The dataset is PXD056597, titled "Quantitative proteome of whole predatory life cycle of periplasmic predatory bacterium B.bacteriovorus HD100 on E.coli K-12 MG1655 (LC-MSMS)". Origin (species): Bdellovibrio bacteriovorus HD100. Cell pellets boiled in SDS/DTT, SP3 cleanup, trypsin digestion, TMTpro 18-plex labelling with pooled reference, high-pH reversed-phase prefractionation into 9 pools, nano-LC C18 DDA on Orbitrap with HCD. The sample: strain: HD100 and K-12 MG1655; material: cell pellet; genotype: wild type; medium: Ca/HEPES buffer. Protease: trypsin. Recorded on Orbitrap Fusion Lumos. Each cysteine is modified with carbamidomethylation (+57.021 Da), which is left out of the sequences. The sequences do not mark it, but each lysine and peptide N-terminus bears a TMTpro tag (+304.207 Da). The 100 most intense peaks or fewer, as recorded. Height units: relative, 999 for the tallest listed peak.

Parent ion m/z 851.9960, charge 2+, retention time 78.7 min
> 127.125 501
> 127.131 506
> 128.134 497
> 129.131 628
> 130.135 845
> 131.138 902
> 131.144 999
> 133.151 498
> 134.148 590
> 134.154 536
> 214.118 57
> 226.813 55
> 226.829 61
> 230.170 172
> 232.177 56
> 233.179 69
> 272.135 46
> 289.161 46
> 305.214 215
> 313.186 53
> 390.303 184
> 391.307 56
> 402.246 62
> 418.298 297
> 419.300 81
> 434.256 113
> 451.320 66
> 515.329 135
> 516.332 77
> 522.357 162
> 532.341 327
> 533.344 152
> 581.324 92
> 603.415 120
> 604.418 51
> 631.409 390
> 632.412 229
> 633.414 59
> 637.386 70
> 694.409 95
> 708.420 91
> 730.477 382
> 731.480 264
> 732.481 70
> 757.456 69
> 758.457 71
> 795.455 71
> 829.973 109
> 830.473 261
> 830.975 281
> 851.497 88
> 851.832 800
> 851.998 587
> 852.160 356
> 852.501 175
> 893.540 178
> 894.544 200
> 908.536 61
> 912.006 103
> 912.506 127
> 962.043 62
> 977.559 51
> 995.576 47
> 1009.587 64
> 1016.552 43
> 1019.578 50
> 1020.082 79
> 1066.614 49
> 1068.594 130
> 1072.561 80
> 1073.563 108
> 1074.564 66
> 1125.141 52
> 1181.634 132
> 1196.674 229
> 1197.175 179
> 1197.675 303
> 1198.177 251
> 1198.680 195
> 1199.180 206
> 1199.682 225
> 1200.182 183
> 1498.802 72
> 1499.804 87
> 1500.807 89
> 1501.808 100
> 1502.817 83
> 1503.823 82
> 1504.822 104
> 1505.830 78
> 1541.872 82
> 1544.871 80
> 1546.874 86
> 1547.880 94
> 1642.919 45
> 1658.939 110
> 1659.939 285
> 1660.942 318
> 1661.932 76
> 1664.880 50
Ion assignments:
y1 +K 451.32
y2 +A 522.36
y3 +D 637.39
y4 +A 708.42
y6 +SI 908.54
y7 +T 1009.59
b1 +E 434.26
b2 +F 581.32
b3 +L 694.41
b4 +T 795.46
b6 +SI 995.58
b7 +A 1066.61
b8 +D 1181.63
b6-H2O 977.56
p++ 852.00
cleaved tag 305.21
reporter 127.13
reporter 127.13
reporter 128.13
reporter 129.13
reporter 130.14
reporter 131.14
reporter 131.14
reporter 133.15
reporter 134.15
reporter 134.15
p++ isotope 852.50
Call: EFLTSIADAK - 99%
Chemical formula: C65[13C]14H129N13[15N]4O23
Share of listed intensity explained: 45%
Bond coverage: 8 of 9
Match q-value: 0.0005
From protein: DUF4340 domain-containing protein (Bd1026, Q6MP40)
Location: 223-232
Species: Bdellovibrio bacteriovorus
Precursor neutral mass: 1701.977 Da
Stretches of unproven order: S5-I6
Probably mixed in: INVVYPGKGEELEILNR, charge 3, m/z 851.16; its peaks: y2 289.16, y3 402.25, y4 515.33, b2 532.34, b3 631.41, b4 730.48, y6 757.46, b5 893.54, y9 1072.56, y12 1658.94